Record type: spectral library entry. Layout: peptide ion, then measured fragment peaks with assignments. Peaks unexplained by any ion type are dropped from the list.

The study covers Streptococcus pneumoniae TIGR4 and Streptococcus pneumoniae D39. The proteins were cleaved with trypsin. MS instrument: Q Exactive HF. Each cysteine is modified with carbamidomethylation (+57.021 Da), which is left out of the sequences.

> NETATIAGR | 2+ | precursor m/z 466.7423
74.061:30% [immonium T]
86.097:31% [immonium L/I]
87.056:32% [a1]
102.055:58% [immonium E]
175.120:44% [y1]
216.098:100% [a2]
226.079:45% [b2-H2O]
232.143:22% [y2]
303.177:64% [y3]
327.128:16% [b3-H2O]
416.264:52% [y4]
517.308:74% [y5]
588.340:57% [y6]
689.390:66% [y7]
P(correct): 99%

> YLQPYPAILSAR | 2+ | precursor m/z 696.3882
101.071:36% [immonium Q]
136.076:46% [immonium Y]
175.120:8% [y1]
242.152:7% [LQ internal]
249.159:53% [a2]
277.153:19% [b2]
282.180:9% [PAI internal]
333.190:7% [y3]
364.227:11% [y7²⁺]
405.217:9% [b3]
446.268:13% [y4]
549.303:14% [y10-H2O²⁺]
559.352:6% [y5]
630.395:9% [y6]
727.437:38% [y7]
987.566:100% [y9]
P(correct): 99%

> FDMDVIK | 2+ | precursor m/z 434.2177
72.081:3% [immonium V]
84.081:4% [immonium K-NH3]
86.096:4% [immonium L/I]
104.053:2% [immonium M]
120.081:100% [immonium F]
129.102:6% [y1-H2O]
130.086:5% [y1-NH3]
147.113:10% [y1]
187.107:2% [DV-CO internal]
215.102:2% [DV internal]
219.081:3% [DM-CO internal]
235.108:9% [a2]
242.186:2% [y2-H2O]
247.075:8% [DM internal]
260.196:10% [y2]
263.103:5% [b2]
346.142:9% [MDV internal]
359.264:4% [y3]
362.102:15% [DMD internal]
474.291:3% [y4]
605.328:4% [y5]
720.360:2% [y6]
P(correct): 99%

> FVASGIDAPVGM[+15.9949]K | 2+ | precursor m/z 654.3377
120.082:81% [immonium F]
129.102:8% [y1-H2O]
198.087:7% [ASG-H2O internal]
216.097:23% [ASG internal]
219.149:100% [a2]
247.144:44% [b2]
318.179:6% [b3]
351.174:14% [y3]
405.210:8% [b4]
483.291:28% [y5-CH4SO]
547.292:26% [y5]
618.324:17% [y6]
669.352:16% [y7-CH4SO]
733.349:16% [y7]
839.453:11% [y9-CH4SO]
903.457:4% [y9]
990.476:7% [y10]
1061.546:9% [y11]
P(correct): 99%

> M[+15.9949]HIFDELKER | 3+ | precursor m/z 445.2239
102.055:24% [immonium E]
110.071:43% [immonium H]
120.081:44% [immonium F]
175.120:58% [y1]
221.103:65% [b2-CH4SO]
285.100:34% [b2]
304.161:74% [y2]
328.690:37% [y5-H2O²⁺]
396.209:26% [y9³⁺]
415.226:21% [y3-NH3]
432.256:100% [y3]
545.341:30% [y4]
674.376:20% [y5]
789.413:26% [y6]
936.495:34% [y7]
P(correct): 99%

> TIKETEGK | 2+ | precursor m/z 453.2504
74.061:6% [a1]
84.081:50% [immonium K-NH3]
129.102:59% [y1-H2O]
147.113:17% [y1]
187.144:100% [a2]
204.134:21% [y2]
215.141:5% [b2]
337.672:7% [y6-NH3²⁺]
346.186:8% [y6²⁺]
402.731:4% [y7²⁺]
434.224:9% [y4]
545.263:5% [y5-H2O]
563.268:10% [y5]
691.367:14% [y6]
P(correct): 99%